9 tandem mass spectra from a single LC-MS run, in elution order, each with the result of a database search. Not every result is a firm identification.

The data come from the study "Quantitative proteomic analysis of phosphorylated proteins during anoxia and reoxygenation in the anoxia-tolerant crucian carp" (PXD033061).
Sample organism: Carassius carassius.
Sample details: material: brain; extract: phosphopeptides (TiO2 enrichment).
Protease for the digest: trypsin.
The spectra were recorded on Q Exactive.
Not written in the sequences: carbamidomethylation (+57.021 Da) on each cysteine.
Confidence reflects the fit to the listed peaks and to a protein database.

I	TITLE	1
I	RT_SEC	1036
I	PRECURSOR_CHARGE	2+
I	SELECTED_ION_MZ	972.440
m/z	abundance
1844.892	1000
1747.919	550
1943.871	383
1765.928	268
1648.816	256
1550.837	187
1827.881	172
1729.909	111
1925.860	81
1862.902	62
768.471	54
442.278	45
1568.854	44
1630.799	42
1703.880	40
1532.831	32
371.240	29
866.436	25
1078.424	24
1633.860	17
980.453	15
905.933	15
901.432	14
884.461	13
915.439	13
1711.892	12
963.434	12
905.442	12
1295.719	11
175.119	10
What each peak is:
| m/z | ion |
|---|---|
| 1943.871 | prec |
| 1648.816 | y15 |
| 1550.837 | y15-H3PO4 |
| 768.471 | y7 |
| 442.278 | y4 |
| 1630.799 | y15-H2O |
| 371.240 | y3 |
| 866.436 | y16-H3PO4++ |
| 1078.424 | b11-H3PO4 |
| 963.434 | prec-H2O++ |
| 1295.719 | y12-H3PO4 |
| 175.119 | y1 |
Assignment: GGT[+79.9663]PSASTRNS[+79.9663]PTKAPVR 0.65; or GGT[+79.9663]PSAS[+79.9663]TRNSPTKAPVR 0.10; or GGT[+79.9663]PSAST[+79.9663]RNSPTKAPVR 0.05
Measured neutral mass: 1942.865 Da

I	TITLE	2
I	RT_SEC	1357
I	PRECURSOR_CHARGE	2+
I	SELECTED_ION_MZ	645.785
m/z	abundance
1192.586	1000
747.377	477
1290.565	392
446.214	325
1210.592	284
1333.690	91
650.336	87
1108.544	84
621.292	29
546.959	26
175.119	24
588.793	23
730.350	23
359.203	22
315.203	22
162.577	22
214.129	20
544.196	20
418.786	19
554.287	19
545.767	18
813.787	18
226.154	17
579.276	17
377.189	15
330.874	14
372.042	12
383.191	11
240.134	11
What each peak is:
| m/z | ion |
|---|---|
| 747.377 | y6 |
| 1290.565 | prec |
| 446.214 | b4-H3PO4 |
| 650.336 | y5 |
| 175.119 | y1 |
| 730.350 | y6-NH3 |
| 214.129 | b2 |
| 544.196 | b4 |
| 377.189 | b3 |
Assignment: GRYS[+79.9663]PPYQSR 0.99
Measured neutral mass: 1289.555 Da

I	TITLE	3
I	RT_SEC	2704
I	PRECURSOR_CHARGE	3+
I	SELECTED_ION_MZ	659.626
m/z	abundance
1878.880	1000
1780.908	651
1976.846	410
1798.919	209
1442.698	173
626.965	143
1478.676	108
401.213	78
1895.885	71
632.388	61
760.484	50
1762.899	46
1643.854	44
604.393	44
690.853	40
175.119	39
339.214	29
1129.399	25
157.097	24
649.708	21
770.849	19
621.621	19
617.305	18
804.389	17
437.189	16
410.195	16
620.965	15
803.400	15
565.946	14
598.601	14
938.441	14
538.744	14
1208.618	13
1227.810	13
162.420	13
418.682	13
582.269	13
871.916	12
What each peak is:
| m/z | ion |
|---|---|
| 1976.846 | prec |
| 1442.698 | y12-H3PO4 |
| 626.965 | prec-H3PO4+++ |
| 1478.676 | b12-H3PO4 |
| 401.213 | y3 |
| 175.119 | y1 |
| 339.214 | b3-H3PO4 |
| 770.849 | y12++ |
| 617.305 | y5-H3PO4 |
| 437.189 | b3 |
| 410.195 | b6++ |
| 803.400 | y7-H3PO4 |
| 538.744 | b8++ |
| 582.269 | b9++ |
Assignment: LRS[+79.9663]PERQESVFS[+79.9663]PER 0.98
Measured neutral mass: 1975.856 Da

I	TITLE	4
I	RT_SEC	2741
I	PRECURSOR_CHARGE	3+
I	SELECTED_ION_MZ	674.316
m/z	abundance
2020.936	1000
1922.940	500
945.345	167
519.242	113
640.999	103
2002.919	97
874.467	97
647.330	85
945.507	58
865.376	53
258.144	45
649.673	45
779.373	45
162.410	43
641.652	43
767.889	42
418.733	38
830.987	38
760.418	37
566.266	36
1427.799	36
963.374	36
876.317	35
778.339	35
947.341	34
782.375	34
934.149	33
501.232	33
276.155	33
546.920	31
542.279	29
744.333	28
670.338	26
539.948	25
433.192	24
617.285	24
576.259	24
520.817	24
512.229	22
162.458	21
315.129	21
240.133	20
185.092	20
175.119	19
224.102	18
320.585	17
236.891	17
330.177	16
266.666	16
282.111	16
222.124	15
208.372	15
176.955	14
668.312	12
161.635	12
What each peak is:
| m/z | ion |
|---|---|
| 2020.936 | prec |
| 945.345 | b8-H2O |
| 519.242 | y4 |
| 874.467 | y7 |
| 647.330 | y5 |
| 945.507 | y8 |
| 865.376 | b8-H3PO4 |
| 258.144 | y2-H2O |
| 641.652 | prec-H3PO4+++ |
| 760.418 | y6 |
| 566.266 | b5-H3PO4 |
| 963.374 | b8 |
| 876.317 | b7 |
| 778.339 | b7-H3PO4 |
| 501.232 | y4-H2O |
| 276.155 | y2 |
| 670.338 | y12-H2O++ |
| 433.192 | b8-H3PO4++ |
| 185.092 | a2 |
| 668.312 | prec-H2O+++ |
Assignment: [-17.0265]-QTQRS[+79.9663]PDSLANIKNEEK 0.90; or [-17.0265]-QT[+79.9663]QRSPDSLANIKNEEK 0.10
Measured neutral mass: 2019.926 Da

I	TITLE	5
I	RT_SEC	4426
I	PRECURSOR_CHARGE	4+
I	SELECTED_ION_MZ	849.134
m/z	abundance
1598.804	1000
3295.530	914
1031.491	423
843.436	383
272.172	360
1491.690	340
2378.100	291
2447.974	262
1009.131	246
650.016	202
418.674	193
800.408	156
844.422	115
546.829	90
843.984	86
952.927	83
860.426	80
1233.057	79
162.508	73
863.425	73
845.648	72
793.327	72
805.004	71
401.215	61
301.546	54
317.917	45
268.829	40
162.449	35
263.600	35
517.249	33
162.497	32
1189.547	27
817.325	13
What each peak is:
| m/z | ion |
|---|---|
| 1031.491 | b8 |
| 272.172 | y2 |
| 1491.690 | b12 |
| 2378.100 | b21 |
| 952.927 | b16++ |
| 1233.057 | b22++ |
| 517.249 | y9-H3PO4++ |
| 1189.547 | b21++ |
Assignment: RPRDEVYDFPTDVQGESALSDSPHQQS[+79.9663]PR 0.90
Measured neutral mass: 3392.507 Da

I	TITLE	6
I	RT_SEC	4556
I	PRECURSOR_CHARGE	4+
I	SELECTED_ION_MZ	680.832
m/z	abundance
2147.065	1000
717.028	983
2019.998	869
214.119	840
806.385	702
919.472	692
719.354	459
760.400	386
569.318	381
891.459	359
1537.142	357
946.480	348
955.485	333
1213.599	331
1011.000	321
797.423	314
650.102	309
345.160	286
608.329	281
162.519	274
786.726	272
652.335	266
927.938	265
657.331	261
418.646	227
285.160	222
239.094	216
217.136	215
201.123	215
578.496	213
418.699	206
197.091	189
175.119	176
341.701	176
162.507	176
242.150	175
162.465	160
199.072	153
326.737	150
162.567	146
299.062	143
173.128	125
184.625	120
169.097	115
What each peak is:
| m/z | ion |
|---|---|
| 214.119 | b2 |
| 806.385 | b20+++ |
| 569.318 | y4 |
| 955.485 | b8 |
| 1213.599 | y10 |
| 797.423 | y6 |
| 345.160 | b3 |
| 285.160 | y4++ |
| 197.091 | b2-NH3 |
| 175.119 | y1 |
| 341.701 | y5++ |
Assignment: VNMLQQQLS[+79.9663]QEKSTVEDIHKER 0.75; or VNMLQQQLSQEKS[+79.9663]TVEDIHKER 0.10
Measured neutral mass: 2719.299 Da

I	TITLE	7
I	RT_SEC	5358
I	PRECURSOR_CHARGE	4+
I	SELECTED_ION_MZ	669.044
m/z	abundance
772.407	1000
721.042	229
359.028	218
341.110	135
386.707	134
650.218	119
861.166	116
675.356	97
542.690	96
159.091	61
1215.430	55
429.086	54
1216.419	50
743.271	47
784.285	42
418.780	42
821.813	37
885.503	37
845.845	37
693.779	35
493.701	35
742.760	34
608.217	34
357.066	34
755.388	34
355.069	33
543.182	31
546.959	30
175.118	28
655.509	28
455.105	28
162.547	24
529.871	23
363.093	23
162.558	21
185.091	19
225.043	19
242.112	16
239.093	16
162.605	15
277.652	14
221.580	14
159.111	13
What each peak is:
| m/z | ion |
|---|---|
| 772.407 | y6 |
| 386.707 | y6++ |
| 675.356 | y5 |
| 542.690 | b8++ |
| 159.091 | immonium W |
| 1215.430 | b9 |
| 743.271 | b11-NH3++ |
| 821.813 | b13-H2O++ |
| 885.503 | y7 |
| 845.845 | b14-H3PO4++ |
| 493.701 | b8-H3PO4++ |
| 742.760 | b11-H2O++ |
| 608.217 | b9++ |
| 755.388 | y6-NH3 |
| 175.118 | y1 |
| 185.091 | int(PS) |
Assignment: RYS[+79.9663]HDETDMWTTGQIPSYLHR 0.50; or RYSHDET[+79.9663]DMWTTGQIPSYLHR 0.35; or RY[+79.9663]SHDETDMWTTGQIPSYLHR 0.05
Measured neutral mass: 2672.147 Da

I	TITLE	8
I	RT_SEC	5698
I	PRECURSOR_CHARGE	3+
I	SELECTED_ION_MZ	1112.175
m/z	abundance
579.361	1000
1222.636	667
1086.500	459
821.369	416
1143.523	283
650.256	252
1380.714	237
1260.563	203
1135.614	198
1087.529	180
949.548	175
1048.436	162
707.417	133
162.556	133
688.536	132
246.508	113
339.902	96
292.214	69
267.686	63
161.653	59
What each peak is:
| m/z | ion |
|---|---|
| 579.361 | y5 |
| 1222.636 | y11 |
| 1380.714 | y13 |
| 1135.614 | y10 |
| 949.548 | y8 |
| 1048.436 | b18-NH3++ |
| 707.417 | y6 |
Assignment: IRHCSQSEET[+79.9663]PSSEVFSASGELEQPPLPR 0.20; or IRHCS[+79.9663]QSEETPSSEVFSASGELEQPPLPR 0.10; or IRHCSQS[+79.9663]EETPSSEVFSASGELEQPPLPR 0.10; or IRHCSQSEETPS[+79.9663]SEVFSASGELEQPPLPR 0.10
Measured neutral mass: 3333.503 Da

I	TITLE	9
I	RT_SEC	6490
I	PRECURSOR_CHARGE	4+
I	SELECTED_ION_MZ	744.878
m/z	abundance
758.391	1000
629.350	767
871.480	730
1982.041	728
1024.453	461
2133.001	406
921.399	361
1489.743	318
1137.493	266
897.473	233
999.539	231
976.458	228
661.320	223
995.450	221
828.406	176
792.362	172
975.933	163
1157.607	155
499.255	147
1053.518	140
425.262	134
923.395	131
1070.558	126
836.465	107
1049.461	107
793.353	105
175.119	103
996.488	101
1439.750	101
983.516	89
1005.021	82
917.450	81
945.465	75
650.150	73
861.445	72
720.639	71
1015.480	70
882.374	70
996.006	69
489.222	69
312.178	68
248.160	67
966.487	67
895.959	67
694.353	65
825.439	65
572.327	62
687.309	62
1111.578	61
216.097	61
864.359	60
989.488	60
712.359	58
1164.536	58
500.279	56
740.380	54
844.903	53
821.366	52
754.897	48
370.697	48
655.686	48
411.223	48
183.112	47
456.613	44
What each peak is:
| m/z | ion |
|---|---|
| 758.391 | y6 |
| 629.350 | y5 |
| 871.480 | y7 |
| 1982.041 | y18 |
| 897.473 | b9-H3PO4 |
| 999.539 | y8 |
| 995.450 | b9 |
| 1157.607 | y10 |
| 1053.518 | b20++ |
| 425.262 | y3 |
| 175.119 | y1 |
| 945.465 | b18-NH3++ |
| 882.374 | b8 |
| 489.222 | b9-H2O++ |
| 312.178 | y2 |
| 572.327 | y4 |
| 216.097 | int(SQ) |
| 864.359 | b8-H2O |
| 989.488 | b19++ |
| 500.279 | b5 |
| 740.380 | b21+++ |
| 844.903 | b16-H2O++ |
| 370.697 | y6-H2O++ |
Assignment: VKGSQS[+79.9663]NTLPAKGQETLSAQLEGFLHR 0.65; or VKGS[+79.9663]QSNTLPAKGQETLSAQLEGFLHR 0.25
Measured neutral mass: 2975.483 Da